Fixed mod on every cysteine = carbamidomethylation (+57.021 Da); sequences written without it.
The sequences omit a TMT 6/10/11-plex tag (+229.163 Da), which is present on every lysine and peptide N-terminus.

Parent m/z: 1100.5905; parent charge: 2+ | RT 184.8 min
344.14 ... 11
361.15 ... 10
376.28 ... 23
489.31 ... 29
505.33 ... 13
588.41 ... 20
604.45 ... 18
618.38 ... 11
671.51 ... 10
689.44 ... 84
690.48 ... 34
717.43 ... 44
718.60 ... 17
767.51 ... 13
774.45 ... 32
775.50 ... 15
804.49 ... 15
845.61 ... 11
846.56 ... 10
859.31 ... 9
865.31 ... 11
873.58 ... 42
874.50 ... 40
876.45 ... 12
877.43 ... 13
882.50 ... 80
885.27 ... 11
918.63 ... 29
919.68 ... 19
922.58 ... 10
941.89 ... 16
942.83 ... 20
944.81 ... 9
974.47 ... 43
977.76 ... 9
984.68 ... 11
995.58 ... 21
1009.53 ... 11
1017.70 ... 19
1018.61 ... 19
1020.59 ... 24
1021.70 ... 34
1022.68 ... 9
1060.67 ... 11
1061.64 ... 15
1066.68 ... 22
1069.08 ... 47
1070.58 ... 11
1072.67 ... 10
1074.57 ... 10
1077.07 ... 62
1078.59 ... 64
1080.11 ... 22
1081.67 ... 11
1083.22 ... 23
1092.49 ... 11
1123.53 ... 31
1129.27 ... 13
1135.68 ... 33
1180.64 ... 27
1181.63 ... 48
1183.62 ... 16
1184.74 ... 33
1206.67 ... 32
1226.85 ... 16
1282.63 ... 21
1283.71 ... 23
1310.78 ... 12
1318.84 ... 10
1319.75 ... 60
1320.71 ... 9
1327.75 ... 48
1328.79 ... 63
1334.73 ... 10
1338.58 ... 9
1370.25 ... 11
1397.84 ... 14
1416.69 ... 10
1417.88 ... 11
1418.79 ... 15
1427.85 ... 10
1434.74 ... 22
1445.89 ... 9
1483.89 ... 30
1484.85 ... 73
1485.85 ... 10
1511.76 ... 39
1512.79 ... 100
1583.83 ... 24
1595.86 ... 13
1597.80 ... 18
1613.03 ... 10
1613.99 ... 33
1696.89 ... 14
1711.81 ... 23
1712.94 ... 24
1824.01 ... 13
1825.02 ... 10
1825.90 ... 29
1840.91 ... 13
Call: MQVEGVFYVNDALEK (secure)
Modifications: only the fixed ones; Calculated mass: 2199.1651 Da; Precursor error: +0.6 ppm; Explained intensity: 32%; Backbone bonds with an ion: 14 of 14; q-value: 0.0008; Species: Homo sapiens; Peptide ends: one end was not made by the enzyme; Residues the ladder does not order: none
Ion assignments:
ion	m/z
y4	689.44
y9	1327.75
b4	717.43
b6	873.58
b11	1511.76
y4 isotope	690.48
b5	774.45
y11	1483.89
b2	489.31
y6	918.63
y8	1180.64
y13 isotope	1712.94
b7	1020.59
y1	376.28
y13	1711.81
b9	1282.63
b3	588.41
y6 isotope	919.68
y7	1017.70
b4 isotope	718.60
b8	1183.62
y5	804.49
b5 isotope	775.50
y12-NH3	1595.86
y2	505.33
y3	618.38
a6	845.61
y12	1613.03
y4-H2O	671.51
b1	361.15

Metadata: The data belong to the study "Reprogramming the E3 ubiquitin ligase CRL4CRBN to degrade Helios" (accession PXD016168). Sample: Homo sapiens. Enzyme: trypsin. The spectra come from Orbitrap Fusion Lumos, and fragmentation was by CID. Fragment tolerance: 0.5 m/z.